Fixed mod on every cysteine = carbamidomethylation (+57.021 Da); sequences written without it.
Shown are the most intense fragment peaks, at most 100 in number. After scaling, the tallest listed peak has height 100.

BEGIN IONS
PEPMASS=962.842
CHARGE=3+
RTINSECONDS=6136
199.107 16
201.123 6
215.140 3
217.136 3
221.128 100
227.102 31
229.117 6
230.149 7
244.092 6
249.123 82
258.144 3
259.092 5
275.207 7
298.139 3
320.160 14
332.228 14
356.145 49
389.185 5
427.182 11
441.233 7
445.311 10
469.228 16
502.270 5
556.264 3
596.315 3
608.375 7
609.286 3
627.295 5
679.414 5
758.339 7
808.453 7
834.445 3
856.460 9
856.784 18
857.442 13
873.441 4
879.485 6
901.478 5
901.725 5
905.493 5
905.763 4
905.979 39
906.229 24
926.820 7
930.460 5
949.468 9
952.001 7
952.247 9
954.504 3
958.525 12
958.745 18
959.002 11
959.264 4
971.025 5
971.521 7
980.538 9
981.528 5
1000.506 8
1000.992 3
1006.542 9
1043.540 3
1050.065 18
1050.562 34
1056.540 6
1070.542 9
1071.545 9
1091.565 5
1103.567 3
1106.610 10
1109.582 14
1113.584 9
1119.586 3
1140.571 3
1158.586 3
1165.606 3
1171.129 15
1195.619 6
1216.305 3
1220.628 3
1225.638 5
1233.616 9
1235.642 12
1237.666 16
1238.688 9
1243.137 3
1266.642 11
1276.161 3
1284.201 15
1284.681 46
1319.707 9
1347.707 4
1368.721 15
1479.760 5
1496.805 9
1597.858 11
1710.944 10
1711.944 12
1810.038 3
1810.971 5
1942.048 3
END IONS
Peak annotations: 199.107 is internal PE-CO | 201.123 is internal IS | 215.140 is internal LT | 221.128 is a2 | 227.102 is internal PE | 230.149 is internal TK | 249.123 is b2 | 258.144 is internal KE | 259.092 is internal EE | 275.207 is y2 | 298.139 is internal APE | 320.160 is b3 | 332.228 is y3 | 356.145 is internal PEE | 389.185 is internal MKE | 427.182 is internal APEE | 445.311 is y4 | 469.228 is internal PEEI | 556.264 is internal PEEIS | 608.375 is y5 | 627.295 is internal PEEISA | 679.414 is y6 | 808.453 is y7 | 879.485 is y8 | 905.493 is y16^2+ | 971.025 is y17^2+ | 971.521 is y17^2+ isotope | 980.538 is y9 | 1006.542 is y18^2+ | 1050.065 is y19^2+ | 1050.562 is y19^2+ isotope | 1091.565 is y10-H2O | 1106.610 is y20^2+ | 1109.582 is y10 | 1171.129 is y21^2+ | 1220.628 is y11-NH3 | 1235.642 is y22^2+ | 1237.666 is y11 | 1319.707 is y24^2+ | 1368.721 is y12 | 1479.760 is y13-NH3 | 1496.805 is y13 | 1597.858 is y14 | 1710.944 is y15 | 1711.944 is y15 isotope | 1810.038 is y16
Top hit: TFAPEEISAMVLTKMKETAEAYLGKK 90%
PTMs: none
Matched intensity: 60%
Source protein: Endoplasmic reticulum chaperone BiP (HSPA5, P11021)
Protein positions: 139-164
Species: Homo sapiens
Measured neutral mass: 2885.504 Da
Order taken from the database: T1-F2

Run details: Sample from Homo sapiens. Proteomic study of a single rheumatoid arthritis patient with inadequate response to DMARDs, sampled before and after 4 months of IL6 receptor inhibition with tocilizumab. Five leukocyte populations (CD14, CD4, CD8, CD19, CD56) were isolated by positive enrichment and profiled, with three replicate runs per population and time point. Experimental condition: clinical group: rheumatoid arthritis; material: CD8+ T cells; method: LC-MS/MS Q Exactive. The digestion used trypsin. Fragmentation mode: HCD.